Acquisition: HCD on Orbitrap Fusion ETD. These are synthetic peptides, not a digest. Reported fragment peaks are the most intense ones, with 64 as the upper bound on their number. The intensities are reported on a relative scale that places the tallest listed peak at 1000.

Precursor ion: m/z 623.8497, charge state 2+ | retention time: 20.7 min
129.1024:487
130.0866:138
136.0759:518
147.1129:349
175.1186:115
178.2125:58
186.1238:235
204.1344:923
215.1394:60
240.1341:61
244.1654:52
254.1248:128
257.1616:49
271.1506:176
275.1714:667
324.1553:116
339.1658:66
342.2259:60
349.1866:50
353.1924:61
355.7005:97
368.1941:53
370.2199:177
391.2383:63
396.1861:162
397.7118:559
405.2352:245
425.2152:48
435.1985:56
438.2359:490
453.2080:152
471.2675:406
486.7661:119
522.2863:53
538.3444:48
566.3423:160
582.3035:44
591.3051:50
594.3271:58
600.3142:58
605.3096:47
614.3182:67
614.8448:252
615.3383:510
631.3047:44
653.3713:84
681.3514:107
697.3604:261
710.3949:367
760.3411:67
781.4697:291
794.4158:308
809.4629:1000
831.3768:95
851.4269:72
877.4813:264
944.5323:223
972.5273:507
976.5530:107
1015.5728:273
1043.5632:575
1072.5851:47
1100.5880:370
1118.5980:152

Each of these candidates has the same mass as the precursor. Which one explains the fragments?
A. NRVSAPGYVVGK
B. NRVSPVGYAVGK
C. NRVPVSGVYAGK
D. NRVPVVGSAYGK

It is C, NRVPVSGVYAGK. Count of matched b and y ions: 10 for A, 14 for B, 21 for C and 15 for D.

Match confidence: high
Peak labels: {"y1-18": 129.1024, "y1-17": 130.0866, "Imm-Y": 136.0759, "y1": 147.1129, "y2-18": 186.1238, "y2": 204.1344, "b2-17": 254.1248, "y3-18": 257.1616, "b2": 271.1506, "y3": 275.1714, "a3": 342.2259, "b3-17": 353.1924, "b7^2": 355.7005, "b3": 370.2199, "b8^2": 405.2352, "y4": 438.2359, "b9^2": 486.7661, "b10^2": 522.2863, "a5": 538.3444, "b5": 566.3423, "y6": 594.3271, "p-18^2": 614.8448, "p-17^2": 615.3383, "b6": 653.3713, "y7": 681.3514, "b7": 710.3949, "a8": 781.4697, "b8": 809.4629, "y9": 877.4813, "a9": 944.5323, "b9": 972.5273, "y10": 976.5530, "a10": 1015.5728, "b10": 1043.5632, "a11": 1072.5851, "b11": 1100.5880}